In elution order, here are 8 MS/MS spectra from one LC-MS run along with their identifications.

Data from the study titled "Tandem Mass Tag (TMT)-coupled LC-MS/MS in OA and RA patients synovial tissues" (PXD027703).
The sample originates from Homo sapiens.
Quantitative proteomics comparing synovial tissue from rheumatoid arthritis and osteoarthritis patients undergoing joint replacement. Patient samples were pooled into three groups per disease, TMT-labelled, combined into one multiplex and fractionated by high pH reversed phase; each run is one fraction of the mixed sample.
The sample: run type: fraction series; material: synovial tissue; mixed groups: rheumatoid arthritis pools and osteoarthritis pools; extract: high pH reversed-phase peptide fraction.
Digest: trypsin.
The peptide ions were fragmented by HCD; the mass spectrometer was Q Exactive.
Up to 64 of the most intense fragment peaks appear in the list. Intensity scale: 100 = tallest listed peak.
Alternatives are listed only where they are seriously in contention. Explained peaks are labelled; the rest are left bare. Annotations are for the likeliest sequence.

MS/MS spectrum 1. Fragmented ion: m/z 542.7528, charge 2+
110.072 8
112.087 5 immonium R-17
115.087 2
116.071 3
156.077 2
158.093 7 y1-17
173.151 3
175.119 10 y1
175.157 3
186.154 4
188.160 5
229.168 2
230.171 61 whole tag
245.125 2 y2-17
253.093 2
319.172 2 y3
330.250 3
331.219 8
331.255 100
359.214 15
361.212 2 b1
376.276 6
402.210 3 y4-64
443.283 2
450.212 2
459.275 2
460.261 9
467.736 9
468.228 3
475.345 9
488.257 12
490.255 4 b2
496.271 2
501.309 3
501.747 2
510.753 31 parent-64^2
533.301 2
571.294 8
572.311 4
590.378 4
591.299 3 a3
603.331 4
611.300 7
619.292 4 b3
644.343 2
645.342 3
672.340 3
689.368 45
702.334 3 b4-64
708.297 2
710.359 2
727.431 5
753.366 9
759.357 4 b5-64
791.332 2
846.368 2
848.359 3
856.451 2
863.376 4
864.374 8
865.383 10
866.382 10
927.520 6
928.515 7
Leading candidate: [+229.1629]-MEEM[+15.9949]GSR 0.85
Formula: C39[13C]4H74N11[15N]O16S2
Monoisotopic mass: 1083.4892 Da
Residues whose order the peaks leave open: G5-S6

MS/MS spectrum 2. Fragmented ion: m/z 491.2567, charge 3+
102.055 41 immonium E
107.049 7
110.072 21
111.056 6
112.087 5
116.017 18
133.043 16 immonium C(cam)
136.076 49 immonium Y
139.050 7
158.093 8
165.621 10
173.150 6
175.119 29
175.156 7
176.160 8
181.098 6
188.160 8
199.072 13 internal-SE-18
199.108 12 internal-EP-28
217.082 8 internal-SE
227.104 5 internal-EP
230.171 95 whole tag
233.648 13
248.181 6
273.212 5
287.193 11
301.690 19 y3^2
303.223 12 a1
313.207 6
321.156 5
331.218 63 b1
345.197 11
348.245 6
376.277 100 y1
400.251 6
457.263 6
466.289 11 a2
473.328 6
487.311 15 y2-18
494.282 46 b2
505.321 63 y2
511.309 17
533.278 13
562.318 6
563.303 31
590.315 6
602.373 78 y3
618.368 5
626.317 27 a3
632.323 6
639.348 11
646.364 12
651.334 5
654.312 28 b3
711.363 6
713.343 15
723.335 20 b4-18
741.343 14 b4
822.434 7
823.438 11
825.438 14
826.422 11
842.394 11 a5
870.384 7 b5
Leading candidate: [+229.1629]-TYC[+57.0215]SEPEK[+229.1629] 0.99
Formula: C58[13C]8H104N12[15N]2O21S
Monoisotopic mass: 1470.7430 Da
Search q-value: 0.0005
Residues whose order the peaks leave open: none

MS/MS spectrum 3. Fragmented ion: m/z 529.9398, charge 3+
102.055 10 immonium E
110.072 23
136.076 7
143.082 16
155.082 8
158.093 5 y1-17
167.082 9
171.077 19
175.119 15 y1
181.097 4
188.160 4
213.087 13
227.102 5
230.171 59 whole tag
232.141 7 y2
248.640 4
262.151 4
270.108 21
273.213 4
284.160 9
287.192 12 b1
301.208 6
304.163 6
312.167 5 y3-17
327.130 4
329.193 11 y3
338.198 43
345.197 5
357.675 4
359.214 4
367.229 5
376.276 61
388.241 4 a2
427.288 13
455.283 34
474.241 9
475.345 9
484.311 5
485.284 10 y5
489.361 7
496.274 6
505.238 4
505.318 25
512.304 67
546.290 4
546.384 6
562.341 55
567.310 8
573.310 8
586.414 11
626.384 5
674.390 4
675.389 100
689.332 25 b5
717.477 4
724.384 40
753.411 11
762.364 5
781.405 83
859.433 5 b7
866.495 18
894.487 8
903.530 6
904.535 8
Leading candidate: [+229.1629]-GETGDLGPM[+15.9949]GVPGR 0.90
Formula: C63[13C]4H111N18[15N]O23S
Monoisotopic mass: 1586.7925 Da
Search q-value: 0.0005
Residues whose order the peaks leave open: E2-D5, L6-G7, P8-M9, G10-V11

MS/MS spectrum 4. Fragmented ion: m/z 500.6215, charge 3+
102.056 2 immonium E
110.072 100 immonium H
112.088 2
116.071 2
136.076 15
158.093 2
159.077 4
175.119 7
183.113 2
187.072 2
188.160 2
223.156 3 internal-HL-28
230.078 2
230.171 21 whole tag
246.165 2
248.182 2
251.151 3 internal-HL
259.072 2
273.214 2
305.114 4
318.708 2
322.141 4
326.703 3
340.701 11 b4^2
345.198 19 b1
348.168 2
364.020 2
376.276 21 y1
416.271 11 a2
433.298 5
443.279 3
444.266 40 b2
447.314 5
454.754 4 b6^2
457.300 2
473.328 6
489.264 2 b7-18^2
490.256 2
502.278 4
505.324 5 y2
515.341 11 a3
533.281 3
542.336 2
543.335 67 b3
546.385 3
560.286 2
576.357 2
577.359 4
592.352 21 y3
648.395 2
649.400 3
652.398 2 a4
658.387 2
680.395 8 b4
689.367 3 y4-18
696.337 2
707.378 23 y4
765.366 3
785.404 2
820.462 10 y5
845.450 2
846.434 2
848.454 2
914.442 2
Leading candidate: [+229.1629]-DVVHLDSEK[+229.1629] 0.99
Formula: C60[13C]8H112N14[15N]2O21
Monoisotopic mass: 1498.8397 Da
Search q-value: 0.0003
Residues whose order the peaks leave open: none

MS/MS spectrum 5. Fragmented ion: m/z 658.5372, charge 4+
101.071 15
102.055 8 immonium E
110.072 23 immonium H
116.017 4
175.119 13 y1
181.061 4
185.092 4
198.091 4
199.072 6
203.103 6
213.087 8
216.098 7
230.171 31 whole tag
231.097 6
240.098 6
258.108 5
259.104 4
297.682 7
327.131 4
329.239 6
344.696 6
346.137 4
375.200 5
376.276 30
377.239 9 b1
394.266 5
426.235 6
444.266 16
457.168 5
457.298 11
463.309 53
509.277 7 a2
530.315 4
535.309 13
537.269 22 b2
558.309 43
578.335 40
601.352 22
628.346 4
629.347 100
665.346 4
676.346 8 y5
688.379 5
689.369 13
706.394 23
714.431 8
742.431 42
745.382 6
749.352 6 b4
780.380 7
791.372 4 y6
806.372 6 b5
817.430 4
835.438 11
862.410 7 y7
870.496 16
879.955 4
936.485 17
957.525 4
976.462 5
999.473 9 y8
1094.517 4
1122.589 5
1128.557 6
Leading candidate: [+229.1629]-FC[+57.0215]PDGSPSEC[+57.0215]HEHADC[+57.0215]VLER 0.90
Formula: C105[13C]4H164N31[15N]O38S3
Monoisotopic mass: 2630.1151 Da
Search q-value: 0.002
Residues whose order the peaks leave open: P3-D4, S6-E12, C16-E19

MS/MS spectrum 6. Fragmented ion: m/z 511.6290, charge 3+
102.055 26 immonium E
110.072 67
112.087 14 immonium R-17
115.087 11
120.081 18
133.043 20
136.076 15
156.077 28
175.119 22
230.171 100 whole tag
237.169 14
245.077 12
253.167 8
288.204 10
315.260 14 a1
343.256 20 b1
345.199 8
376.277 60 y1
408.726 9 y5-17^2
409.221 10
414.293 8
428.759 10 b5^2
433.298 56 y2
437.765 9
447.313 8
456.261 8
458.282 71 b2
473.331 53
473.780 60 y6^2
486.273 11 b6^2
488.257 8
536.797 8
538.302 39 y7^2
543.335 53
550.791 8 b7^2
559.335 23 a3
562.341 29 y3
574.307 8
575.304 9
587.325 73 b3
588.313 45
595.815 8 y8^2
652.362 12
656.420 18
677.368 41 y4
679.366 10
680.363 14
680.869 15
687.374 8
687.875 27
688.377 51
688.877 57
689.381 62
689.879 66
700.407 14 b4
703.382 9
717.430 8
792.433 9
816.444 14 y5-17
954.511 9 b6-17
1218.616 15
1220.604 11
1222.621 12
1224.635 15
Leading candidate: [+229.1629]-LDELRDEGK[+229.1629] 0.99
Formula: C60[13C]8H115N15[15N]2O22
Monoisotopic mass: 1531.8612 Da
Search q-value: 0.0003
Residues whose order the peaks leave open: none

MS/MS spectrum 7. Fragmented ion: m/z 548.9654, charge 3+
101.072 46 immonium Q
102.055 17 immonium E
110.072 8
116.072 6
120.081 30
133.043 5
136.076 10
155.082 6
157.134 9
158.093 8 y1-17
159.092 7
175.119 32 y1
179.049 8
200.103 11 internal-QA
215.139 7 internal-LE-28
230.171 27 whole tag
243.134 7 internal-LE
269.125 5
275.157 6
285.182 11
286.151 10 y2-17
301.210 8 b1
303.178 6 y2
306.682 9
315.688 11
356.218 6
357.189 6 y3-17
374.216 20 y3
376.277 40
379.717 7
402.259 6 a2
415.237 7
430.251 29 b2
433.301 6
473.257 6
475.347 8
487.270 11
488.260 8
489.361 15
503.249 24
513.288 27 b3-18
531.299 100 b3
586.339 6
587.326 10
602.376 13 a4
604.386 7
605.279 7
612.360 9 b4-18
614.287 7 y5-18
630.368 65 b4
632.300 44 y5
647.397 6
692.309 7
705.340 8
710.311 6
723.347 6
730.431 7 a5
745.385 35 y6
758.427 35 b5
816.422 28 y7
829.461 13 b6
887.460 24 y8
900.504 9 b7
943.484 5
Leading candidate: [+229.1629]-AETVQAALEEAQR 0.99
Formula: C66[13C]4H118N19[15N]O25
Monoisotopic mass: 1643.8682 Da
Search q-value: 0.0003
Residues whose order the peaks leave open: none

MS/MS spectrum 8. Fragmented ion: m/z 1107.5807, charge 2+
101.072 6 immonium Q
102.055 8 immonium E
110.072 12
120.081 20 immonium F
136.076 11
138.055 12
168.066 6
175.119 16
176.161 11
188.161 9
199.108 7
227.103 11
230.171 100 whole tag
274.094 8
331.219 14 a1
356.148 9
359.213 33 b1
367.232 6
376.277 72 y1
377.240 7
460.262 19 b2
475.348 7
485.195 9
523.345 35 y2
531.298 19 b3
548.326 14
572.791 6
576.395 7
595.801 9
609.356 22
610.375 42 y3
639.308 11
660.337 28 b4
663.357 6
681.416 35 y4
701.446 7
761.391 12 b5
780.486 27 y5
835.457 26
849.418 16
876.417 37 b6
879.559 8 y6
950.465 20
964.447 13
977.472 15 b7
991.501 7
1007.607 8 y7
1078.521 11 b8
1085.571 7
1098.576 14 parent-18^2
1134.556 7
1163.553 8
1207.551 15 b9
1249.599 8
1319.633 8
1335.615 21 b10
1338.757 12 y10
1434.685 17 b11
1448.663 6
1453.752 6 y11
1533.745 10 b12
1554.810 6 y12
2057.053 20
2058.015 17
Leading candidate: [+229.1629]-ETAETDTTEQVVASFK[+229.1629] 0.99
Formula: C90[13C]8H158N20[15N]2O35
Monoisotopic mass: 2213.1469 Da
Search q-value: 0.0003
Residues whose order the peaks leave open: none